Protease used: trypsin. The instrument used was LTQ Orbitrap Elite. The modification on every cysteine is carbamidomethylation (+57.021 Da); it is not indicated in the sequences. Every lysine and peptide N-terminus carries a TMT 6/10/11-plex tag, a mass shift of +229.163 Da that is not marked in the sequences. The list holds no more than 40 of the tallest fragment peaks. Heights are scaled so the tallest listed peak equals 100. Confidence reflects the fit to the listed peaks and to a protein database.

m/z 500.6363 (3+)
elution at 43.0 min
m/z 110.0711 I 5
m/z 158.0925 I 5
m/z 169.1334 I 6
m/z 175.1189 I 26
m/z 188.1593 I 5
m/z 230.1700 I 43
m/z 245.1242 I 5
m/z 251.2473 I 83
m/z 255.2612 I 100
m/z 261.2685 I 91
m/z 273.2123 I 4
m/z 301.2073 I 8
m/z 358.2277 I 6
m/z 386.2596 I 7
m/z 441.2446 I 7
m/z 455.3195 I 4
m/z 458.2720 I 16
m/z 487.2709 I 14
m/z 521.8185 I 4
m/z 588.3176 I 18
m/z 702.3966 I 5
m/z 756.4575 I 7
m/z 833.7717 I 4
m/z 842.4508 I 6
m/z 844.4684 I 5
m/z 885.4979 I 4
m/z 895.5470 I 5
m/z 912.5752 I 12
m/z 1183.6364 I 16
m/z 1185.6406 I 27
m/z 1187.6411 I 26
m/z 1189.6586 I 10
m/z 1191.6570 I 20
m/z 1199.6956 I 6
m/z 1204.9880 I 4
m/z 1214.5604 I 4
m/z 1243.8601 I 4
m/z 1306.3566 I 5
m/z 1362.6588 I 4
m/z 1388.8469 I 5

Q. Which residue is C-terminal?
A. Arginine [R].

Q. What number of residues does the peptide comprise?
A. Its length is 10 residues.

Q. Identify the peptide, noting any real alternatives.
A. AGETPKPVSR 99%

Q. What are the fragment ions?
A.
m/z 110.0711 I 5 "unknown"
m/z 158.0925 I 5 "y1-NH3"
m/z 169.1334 I 6 "unknown"
m/z 175.1189 I 26 "y1"
m/z 188.1593 I 5 "unknown"
m/z 230.1700 I 43 "tag ion"
m/z 245.1242 I 5 "y2-NH3"
m/z 251.2473 I 83 "unknown"
m/z 255.2612 I 100 "unknown"
m/z 261.2685 I 91 "unknown"
m/z 273.2123 I 4 "a1"
m/z 301.2073 I 8 "b1"
m/z 358.2277 I 6 "b2"
m/z 386.2596 I 7 "unknown"
m/z 441.2446 I 7 "y4-NH3"
m/z 455.3195 I 4 "unknown"
m/z 458.2720 I 16 "y4"
m/z 487.2709 I 14 "b3"
m/z 521.8185 I 4 "b6^2"
m/z 588.3176 I 18 "b4"
m/z 702.3966 I 5 "unknown"
m/z 756.4575 I 7 "unknown"
m/z 833.7717 I 4 "unknown"
m/z 842.4508 I 6 "unknown"
m/z 844.4684 I 5 "unknown"
m/z 885.4979 I 4 "unknown"
m/z 895.5470 I 5 "unknown"
m/z 912.5752 I 12 "y6"
m/z 1183.6364 I 16 "unknown"
m/z 1185.6406 I 27 "unknown"
m/z 1187.6411 I 26 "unknown"
m/z 1189.6586 I 10 "unknown"
m/z 1191.6570 I 20 "unknown"
m/z 1199.6956 I 6 "y9"
m/z 1204.9880 I 4 "unknown"
m/z 1214.5604 I 4 "unknown"
m/z 1243.8601 I 4 "unknown"
m/z 1306.3566 I 5 "unknown"
m/z 1362.6588 I 4 "unknown"
m/z 1388.8469 I 5 "unknown"